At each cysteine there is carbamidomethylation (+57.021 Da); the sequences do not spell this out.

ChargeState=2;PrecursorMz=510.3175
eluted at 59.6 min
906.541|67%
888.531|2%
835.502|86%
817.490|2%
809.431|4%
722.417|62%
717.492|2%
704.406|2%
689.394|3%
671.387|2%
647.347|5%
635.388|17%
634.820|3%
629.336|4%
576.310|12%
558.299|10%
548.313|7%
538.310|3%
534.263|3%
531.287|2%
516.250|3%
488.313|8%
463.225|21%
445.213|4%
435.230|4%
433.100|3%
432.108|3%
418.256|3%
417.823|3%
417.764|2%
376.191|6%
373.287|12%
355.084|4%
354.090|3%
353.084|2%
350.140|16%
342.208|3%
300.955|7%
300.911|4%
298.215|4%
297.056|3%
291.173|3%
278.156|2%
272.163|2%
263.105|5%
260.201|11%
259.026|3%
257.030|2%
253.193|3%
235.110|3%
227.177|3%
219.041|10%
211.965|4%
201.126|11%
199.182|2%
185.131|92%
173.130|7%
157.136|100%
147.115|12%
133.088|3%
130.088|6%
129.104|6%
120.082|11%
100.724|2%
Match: IALSFDLLK 99%
PTMs: none | Elemental formula: C49H82N10O13 | Monoisotopic mass: 1018.6063 Da | Precursor error: +13.9 ppm | Share of listed intensity explained: 82% | Backbone bonds with an ion: 8 of 8 | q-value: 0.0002 | Protein match: Pentapeptide repeat-containing protein (RAK27_06300, A0AAW9JRW8) | Position in protein: 182-190 | Species: Carnobacterium maltaromaticum | Stretches of unproven order: none
Ions assigned:
mz,ion
120.082,imm F
129.104,y1-H2O
130.088,y1-NH3
147.115,y1
157.136,a2
173.130,internal LS-CO
185.131,b2
199.182,internal LL-CO
201.126,internal LS
227.177,internal LL
235.110,internal SF
260.201,y2
263.105,internal FD
272.163,internal ALS
298.215,b3
342.208,internal DLL
350.140,internal SFD
373.287,y3
376.191,internal FDL
418.256,y7(2+)
463.225,internal LSFD
488.313,y4
629.336,b6-H2O
635.388,y5
647.347,b6
704.406,y6-H2O
722.417,y6
817.490,y7-H2O
835.502,y7
888.531,y8-H2O
906.541,y8

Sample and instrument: Conditions of this sample: material: bacterial cells; medium: meat simulation medium; time: exponential growth phase. Digestion protease: trypsin. Peptides were fragmented with HCD and the spectra were recorded on Q Exactive HF-X.